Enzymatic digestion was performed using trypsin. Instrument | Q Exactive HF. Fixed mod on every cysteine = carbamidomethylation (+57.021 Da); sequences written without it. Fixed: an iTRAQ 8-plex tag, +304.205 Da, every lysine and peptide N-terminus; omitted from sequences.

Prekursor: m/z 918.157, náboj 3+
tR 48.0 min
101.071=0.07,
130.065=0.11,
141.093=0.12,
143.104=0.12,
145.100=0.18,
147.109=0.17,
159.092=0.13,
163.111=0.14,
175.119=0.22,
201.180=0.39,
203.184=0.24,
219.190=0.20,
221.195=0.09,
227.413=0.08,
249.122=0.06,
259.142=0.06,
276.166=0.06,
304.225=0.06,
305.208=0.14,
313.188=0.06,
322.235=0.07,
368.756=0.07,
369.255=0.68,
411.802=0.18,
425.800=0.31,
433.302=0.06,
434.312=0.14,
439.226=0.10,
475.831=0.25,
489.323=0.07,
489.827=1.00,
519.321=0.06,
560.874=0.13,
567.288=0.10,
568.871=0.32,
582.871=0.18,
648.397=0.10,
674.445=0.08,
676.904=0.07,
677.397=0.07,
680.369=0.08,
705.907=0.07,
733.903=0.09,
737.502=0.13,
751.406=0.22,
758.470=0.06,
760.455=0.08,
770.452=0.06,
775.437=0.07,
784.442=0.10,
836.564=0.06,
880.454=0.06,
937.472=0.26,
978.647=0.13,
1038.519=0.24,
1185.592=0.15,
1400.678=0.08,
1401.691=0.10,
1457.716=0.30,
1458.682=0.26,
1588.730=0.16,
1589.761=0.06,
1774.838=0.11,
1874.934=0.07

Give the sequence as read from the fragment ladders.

The precursor ion at m/z 918.157 carries charge 3+, so its neutral mass is 2751.449 Da.

y ions in order from the C-terminus, measured from water plus a proton (19.018):
y1 175.119: +156.101 = R
y2 276.166: +101.047 = T
y3 439.226: +163.060 = Y
y4 567.288: +128.062 = Q
y5 680.369: +113.081 = L/I
y6 751.406: +71.037 = A
y7 880.454: +129.048 = E
y8 937.472: +57.018 = G
y9 1038.519: +101.047 = T
y10 1185.592: +147.073 = F
y? 1400.678: +215.086 = a gap that could be N + T, or Q + S
y? 1457.716: +57.038 = G
y? 1774.838: +317.122 = a gap that could be M + W
MH+ - last y ion: 977.62 = unidentified residues

b series from the N-terminal end, starting value H+ (1.007):
b1 737.502: +736.495 = K(+304.21) with the terminal +304.21
b3 978.647: +241.145 = a gap that could be L/I + Q

What the steps support is K[gap 241.145][gap 317.122]G[gap 215.086]FTGEALQYTR; they leave the rest open. L is written for L/I.

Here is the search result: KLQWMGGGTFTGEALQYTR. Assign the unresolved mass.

241.145 Da is LQ, whose residues add up to 241.143.
317.122 Da is WM, whose residues add up to 317.120.
215.086 Da is GGT, whose residues add up to 215.091.
Calculated mass 2751.463 Da; observed 2751.449 Da.

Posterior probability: 99%
Peak labels: 101.071 [imm(Q)]; 159.092 [imm(W)]; 175.119 [y1+]; 249.122 [internal TF]; 259.142 [y2-NH3+]; 276.166 [y2+]; 313.188 [internal ALQ]; 369.255 [b1++]; 425.800 [b2++]; 439.226 [y3+]; 489.827 [b3++]; 567.288 [y4+]; 582.871 [b4++]; 648.397 [b5++]; 676.904 [b6++]; 680.369 [y5+]; 737.502 [b1+]; 751.406 [y6+]; 775.437 [b9-H2O++]; 784.442 [b9++]; 880.454 [y7+]; 937.472 [y8+]; 978.647 [b3+]; 1038.519 [y9+]; 1185.592 [y10+]; 1400.678 [y13+]; 1401.691 [y13+ 13C]; 1457.716 [y14+]; 1588.730 [y15+]; 1774.838 [y16+]